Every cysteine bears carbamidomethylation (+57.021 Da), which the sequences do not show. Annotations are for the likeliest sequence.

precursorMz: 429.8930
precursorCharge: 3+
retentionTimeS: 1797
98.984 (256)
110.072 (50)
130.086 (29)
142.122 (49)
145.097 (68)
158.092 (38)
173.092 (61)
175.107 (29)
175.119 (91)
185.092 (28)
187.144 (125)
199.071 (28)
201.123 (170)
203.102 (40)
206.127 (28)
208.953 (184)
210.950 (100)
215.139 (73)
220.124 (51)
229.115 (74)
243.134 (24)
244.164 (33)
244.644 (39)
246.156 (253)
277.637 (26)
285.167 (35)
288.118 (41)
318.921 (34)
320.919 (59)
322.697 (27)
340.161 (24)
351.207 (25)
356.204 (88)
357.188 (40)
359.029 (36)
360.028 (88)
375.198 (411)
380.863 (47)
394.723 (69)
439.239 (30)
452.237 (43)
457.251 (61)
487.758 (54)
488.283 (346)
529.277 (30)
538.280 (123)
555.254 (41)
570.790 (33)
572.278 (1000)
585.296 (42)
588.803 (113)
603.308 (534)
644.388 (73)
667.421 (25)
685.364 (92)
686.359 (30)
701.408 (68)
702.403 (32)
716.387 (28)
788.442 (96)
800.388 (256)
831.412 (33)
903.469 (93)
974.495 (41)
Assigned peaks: 175.119 is y1 +R, 246.156 is y2 +A, 375.198 is y3 +E, 488.283 is y4 +I, 244.644 is y4++, 603.308 is y5 +D, 716.387 is y6 +I, 831.412 is y7 +D, 285.167 is b2 +RQ, 356.204 is b3 +A, 457.251 is b4 +T, 572.278 is b5 +D, 685.364 is b6 +I, 800.388 is b7 +D, 158.092 is y1-NH3, 357.188 is y3-H2O, 585.296 is y5-H2O, 439.239 is b4-H2O, 220.124 is b4-H2O++, 555.254 is b5-NH3, 277.637 is b5-H2O++, 145.097 is internal AT-CO, 173.092 is internal AT, 215.139 is internal IE-CO, 243.134 is internal IE, 288.118 is internal ATD
Call: RQATDIDIEAR (prob. 99%)
Formula: C52H90N18O20
Calculated mass: 1286.6579 Da
Error: -0.5 ppm
Share of listed intensity explained: 60%
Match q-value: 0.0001
Species: Synechocystis sp.
Measured neutral mass: 1286.657 Da
Stretches of unproven order: R1-Q2

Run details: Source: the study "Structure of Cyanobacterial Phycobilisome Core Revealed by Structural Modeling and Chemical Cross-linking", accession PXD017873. Biological source: Synechocystis sp. PCC 6803 substr. GT-S. The study aims to model the structure of the cyanobacterial phycobilisome core and its coupling to the photosystems. Isolated phycobilisome core preparations were cross-linked with an isotope-coded cross-linker, and the cross-links were identified by mass spectrometry. The cross-link restraints were combined with homology modeling. Recorded for this sample: treatment: BS3 chemical cross-linking. The peptides result from digestion with trypsin. Note that the instrument was Q Exactive HF.